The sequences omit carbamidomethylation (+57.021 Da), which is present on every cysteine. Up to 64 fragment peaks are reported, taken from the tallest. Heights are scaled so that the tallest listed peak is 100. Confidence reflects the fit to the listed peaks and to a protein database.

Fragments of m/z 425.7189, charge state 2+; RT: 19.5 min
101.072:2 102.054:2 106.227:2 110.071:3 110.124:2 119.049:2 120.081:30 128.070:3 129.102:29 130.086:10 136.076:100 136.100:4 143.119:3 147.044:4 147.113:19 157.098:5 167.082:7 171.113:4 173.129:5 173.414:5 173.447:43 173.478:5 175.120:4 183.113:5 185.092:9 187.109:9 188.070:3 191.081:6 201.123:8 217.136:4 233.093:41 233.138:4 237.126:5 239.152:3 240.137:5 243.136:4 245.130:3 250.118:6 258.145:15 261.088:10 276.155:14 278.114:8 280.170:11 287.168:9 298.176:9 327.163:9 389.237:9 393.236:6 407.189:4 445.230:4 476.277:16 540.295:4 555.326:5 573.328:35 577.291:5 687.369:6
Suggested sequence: YNPSLEK (prob. 0.99)
Elemental formula: C38H59N9O13
Share of listed intensity explained: 58%
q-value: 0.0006
Order not shown by the fragments: none
Identified fragments:
102.054,E immonium
129.102,y1-H2O+
130.086,y1-NH3+
136.076,Y immonium
147.113,y1+
157.098,internal-PS-CO
167.082,internal-PS-H2O
173.129,internal-SL-CO
183.113,internal-SL-H2O
185.092,internal-PS
201.123,internal-SL
243.136,internal-LE
250.118,a2+
258.145,y2-H2O+
261.088,b2-NH3+
276.155,y2+
278.114,b2+
287.168,y5++
298.176,internal-PSL
389.237,y3+
476.277,y4+
573.328,y5+
687.369,y6+

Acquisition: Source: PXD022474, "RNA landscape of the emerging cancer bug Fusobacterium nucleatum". Sample species: Fusobacterium nucleatum subsp. nucleatum ATCC 23726. Sample conditions: strain: ATCC 23726. Proteolysis: trypsin. The peptide ions were fragmented by HCD; the mass spectrometer was Orbitrap Fusion.